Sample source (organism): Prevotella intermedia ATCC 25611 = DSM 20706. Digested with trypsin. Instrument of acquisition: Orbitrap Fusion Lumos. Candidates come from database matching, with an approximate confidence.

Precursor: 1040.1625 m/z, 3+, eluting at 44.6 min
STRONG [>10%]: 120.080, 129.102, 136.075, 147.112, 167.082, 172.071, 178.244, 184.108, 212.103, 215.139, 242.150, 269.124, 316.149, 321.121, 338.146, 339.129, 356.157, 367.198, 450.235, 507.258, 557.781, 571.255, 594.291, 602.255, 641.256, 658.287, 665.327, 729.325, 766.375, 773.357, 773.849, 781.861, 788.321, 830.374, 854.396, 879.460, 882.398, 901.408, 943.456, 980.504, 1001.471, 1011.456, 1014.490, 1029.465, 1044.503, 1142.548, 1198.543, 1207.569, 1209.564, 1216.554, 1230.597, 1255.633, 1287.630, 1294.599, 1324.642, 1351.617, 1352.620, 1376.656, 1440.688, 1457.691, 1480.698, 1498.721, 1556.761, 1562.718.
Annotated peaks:
mz,ion
147.112,y1
367.198,y3
571.255,y5
658.287,y6
729.325,y7
830.374,y8
943.456,y9
1044.503,y10
1207.569,y11
1294.599,y12
1351.617,y13
1562.718,y15
781.861,y15 2+
242.150,b3
882.398,b9
1029.465,b10
1142.548,b11
1255.633,b12
1457.691,b14
1556.761,b15
129.102,y1-H2O
450.235,y4-CH4SO
507.258,y5-CH4SO
594.291,y6-CH4SO
641.256,y6-NH3
665.327,y7-CH4SO
356.157,y7-H2O 2+
766.375,y8-CH4SO
879.460,y9-CH4SO
980.504,y10-CH4SO
1230.597,y12-CH4SO
1287.630,y13-CH4SO
1498.721,y15-CH4SO
1011.456,b10-H2O
854.396,a9
1001.471,a10
172.071,NG internal
184.108,PN-CO internal
212.103,PN internal
215.139,IT internal
269.124,PNG internal
316.149,ISD internal
120.080,immonium F
136.075,immonium Y
1352.620,y13 iso1
Candidate: GAITDTEGHFIISDVPNGSYTLTASGM[+15.9949]GYK
Estimated confidence: 99%
Could also be: -
Formula: C136H208N34O48S
Calculated mass: 3117.4601 Da
Matched intensity: 83%
Backbone bonds with an ion: 18 of 29
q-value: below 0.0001
Precursor neutral mass: 3117.466 Da